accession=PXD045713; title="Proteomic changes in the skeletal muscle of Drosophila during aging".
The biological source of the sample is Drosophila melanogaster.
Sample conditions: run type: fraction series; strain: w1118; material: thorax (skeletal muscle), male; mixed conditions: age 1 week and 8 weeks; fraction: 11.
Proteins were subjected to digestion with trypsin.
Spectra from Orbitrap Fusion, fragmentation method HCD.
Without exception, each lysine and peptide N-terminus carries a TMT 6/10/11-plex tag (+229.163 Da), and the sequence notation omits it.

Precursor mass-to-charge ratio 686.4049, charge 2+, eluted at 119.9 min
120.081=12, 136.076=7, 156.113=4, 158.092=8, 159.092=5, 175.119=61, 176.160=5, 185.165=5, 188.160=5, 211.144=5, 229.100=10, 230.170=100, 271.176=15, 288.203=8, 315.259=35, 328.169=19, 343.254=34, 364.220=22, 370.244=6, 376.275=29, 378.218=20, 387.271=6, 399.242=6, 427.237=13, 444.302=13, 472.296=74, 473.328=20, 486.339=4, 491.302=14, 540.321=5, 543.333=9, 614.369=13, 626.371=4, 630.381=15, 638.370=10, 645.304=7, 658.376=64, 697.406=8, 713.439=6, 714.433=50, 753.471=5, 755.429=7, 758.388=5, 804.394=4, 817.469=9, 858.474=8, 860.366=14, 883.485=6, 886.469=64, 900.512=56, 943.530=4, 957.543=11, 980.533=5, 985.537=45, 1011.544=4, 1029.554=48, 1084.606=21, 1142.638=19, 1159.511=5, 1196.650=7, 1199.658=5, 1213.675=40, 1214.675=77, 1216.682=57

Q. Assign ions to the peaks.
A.
intact tag 230.170
b2 472.296
b3 658.376
b5 886.469
y1 175.119
y7 900.512
y6 714.433
y8 1029.554
b6 985.537
a1 315.259
b1 343.254
b7 1084.606
internal PMV 328.169
y2-NH3 271.176
a3 630.381
a2 444.302
internal PMVV 427.237
a6 957.543
internal PM 229.100
y1-NH3 158.092
y2 288.203
y6-NH3 697.406
a5 858.474
b4 755.429
y3 387.271
y3-NH3 370.244
y7-NH3 883.485
imm(W) 159.092
internal PMVVL 540.321
y4 486.339
y8-H2O 1011.544

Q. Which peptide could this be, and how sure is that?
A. IEWPMVVLR (firm, 99%)

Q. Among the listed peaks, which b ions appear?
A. b1, b2, b3, b4, b5, b6 and b7.